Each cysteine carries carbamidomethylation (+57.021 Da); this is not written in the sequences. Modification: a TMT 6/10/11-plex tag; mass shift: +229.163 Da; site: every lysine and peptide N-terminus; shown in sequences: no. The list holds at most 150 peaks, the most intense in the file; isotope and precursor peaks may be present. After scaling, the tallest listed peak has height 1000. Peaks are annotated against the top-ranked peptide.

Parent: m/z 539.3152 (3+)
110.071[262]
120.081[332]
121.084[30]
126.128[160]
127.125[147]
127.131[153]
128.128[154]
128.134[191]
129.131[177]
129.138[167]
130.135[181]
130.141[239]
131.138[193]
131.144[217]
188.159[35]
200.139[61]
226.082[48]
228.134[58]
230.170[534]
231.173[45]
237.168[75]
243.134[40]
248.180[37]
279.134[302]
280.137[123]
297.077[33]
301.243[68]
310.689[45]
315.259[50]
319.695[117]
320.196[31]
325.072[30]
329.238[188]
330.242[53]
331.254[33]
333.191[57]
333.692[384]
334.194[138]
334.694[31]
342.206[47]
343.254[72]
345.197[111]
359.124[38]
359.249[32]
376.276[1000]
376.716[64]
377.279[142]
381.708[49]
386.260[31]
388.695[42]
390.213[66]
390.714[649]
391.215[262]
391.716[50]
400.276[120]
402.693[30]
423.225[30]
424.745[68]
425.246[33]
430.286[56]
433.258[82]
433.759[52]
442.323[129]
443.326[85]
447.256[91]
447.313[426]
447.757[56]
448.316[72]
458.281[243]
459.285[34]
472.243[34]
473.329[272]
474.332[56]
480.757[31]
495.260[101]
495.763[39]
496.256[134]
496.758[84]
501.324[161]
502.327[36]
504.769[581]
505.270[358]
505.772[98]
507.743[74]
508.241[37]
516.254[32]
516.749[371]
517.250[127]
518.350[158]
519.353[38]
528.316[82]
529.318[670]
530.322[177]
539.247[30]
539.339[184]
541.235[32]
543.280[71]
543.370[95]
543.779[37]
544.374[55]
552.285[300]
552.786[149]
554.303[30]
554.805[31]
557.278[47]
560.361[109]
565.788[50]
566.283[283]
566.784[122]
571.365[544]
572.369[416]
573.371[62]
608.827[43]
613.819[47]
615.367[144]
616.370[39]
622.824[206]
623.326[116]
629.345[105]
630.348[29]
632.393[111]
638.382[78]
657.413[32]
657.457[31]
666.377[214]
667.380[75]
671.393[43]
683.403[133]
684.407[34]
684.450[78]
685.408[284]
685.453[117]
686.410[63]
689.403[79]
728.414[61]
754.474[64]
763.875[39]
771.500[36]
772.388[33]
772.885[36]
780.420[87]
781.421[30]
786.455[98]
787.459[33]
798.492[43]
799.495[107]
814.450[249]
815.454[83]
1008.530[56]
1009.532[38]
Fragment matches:
376.276 y1
473.329 y2
237.168 y2^2+
560.361 y3
689.403 y4
345.197 b1
458.281 b2
571.365 b3
685.408 b4
814.450 b5
359.249 y1-NH3
671.393 y4-H2O
430.286 a2
543.370 a3
657.413 a4
786.455 a5
230.170 cleaved tag
126.128 tag reporter
127.125 tag reporter
127.131 tag reporter
128.128 tag reporter
128.134 tag reporter
129.131 tag reporter
129.138 tag reporter
130.135 tag reporter
130.141 tag reporter
131.138 tag reporter
131.144 tag reporter
231.173 cleaved tag M+1
377.279 y1 M+1
459.285 b2 M+1
474.332 y2 M+1
544.374 a3 M+1
572.369 b3 M+1
573.371 b3 M+2
686.410 b4 M+1
787.459 a5 M+1
815.454 b5 M+1
Suggested sequence: DLLNELESPK
P(correct): 99%
PTMs: only the fixed ones | Molecular formula: C66[13C]8H124N14[15N]2O23 | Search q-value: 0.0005

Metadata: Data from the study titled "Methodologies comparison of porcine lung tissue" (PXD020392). Origin (species): Sus scrofa domesticus. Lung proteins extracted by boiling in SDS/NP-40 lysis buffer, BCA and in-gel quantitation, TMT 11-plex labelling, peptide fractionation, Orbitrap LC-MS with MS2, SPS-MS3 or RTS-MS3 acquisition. Conditions of this sample: material: lung tissue; tmt mix: control and hydrogen sulfide inhalation lung samples; fraction: fraction 4. Enzyme used for proteolysis: trypsin. Recorded with HCD fragmentation (instrument: Orbitrap Fusion Lumos).